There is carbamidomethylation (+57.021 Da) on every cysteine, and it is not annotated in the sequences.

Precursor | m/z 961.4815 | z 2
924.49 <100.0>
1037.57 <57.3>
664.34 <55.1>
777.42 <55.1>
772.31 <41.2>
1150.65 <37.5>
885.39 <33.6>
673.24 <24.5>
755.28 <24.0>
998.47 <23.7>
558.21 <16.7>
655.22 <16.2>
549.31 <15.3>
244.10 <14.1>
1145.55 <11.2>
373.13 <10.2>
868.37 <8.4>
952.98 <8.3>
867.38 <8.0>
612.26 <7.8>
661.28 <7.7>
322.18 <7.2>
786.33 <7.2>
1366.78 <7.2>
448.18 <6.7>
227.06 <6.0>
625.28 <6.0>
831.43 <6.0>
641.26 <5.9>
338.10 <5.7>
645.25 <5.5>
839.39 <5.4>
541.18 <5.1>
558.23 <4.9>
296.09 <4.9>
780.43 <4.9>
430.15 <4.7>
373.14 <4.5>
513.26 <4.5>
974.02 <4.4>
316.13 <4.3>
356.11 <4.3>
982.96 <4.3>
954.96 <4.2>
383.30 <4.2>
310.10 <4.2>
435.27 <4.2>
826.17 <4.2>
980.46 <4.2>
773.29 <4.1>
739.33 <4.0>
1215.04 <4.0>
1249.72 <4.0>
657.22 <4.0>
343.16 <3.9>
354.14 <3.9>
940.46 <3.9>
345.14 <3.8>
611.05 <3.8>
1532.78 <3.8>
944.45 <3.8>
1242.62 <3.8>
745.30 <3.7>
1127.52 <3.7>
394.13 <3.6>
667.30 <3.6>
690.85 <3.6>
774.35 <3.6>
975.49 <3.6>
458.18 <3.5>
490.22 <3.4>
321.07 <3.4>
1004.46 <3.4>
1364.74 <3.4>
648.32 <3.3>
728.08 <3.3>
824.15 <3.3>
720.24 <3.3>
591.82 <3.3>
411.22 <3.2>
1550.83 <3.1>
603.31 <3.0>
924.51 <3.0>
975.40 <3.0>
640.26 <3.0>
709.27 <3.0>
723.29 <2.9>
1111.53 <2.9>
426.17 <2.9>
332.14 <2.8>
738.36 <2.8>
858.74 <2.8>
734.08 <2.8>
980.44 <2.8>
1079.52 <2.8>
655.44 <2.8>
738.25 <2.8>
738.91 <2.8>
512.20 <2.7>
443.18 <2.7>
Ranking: {"DQEGQDVLLFIDNIFR": 0.99}
PTMs: none | Elemental formula: C86H132N22O28 | Calculated monoisotopic mass: 1920.9581 Da | Mass error: -5.0 ppm | Bond coverage: 13 of 15 | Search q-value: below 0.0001 | Observed mass: 1920.948 Da | Order not fixed by the main ion series: D1-Q2, F15-R16
Ions assigned:
- 227.06: b2-NH3
- 244.10: b2
- 322.18: y2
- 343.16: QDV internal
- 345.14: a3
- 356.11: b3-NH3
- 373.13: b3
- 430.15: b4
- 435.27: y3
- 490.22: FIDN internal
- 541.18: b5-NH3
- 549.31: y4
- 558.21: b5
- 655.22: b6-H2O
- 664.34: y5
- 673.24: b6
- 755.28: b7-NH3
- 772.31: b7
- 777.42: y6
- 831.43: y14-NH3++
- 867.38: b8-H2O
- 868.37: b8-NH3
- 885.39: b8
- 924.49: y7
- 952.98: p-NH3++
- 980.46: b9-H2O
- 998.47: b9
- 1037.57: y8
- 1127.52: b10-H2O
- 1145.55: b10
- 1150.65: y9
- 1249.72: y10
- 1364.74: y11
- 1532.78: y13-NH3

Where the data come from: Biological source: Bos taurus. The sample: strain: Holstein (donor dams); material: pooled embryos; setting: developed in vivo; time: blastocyst. The sample was digested using trypsin. For these measurements the instrument was timsTOF Pro.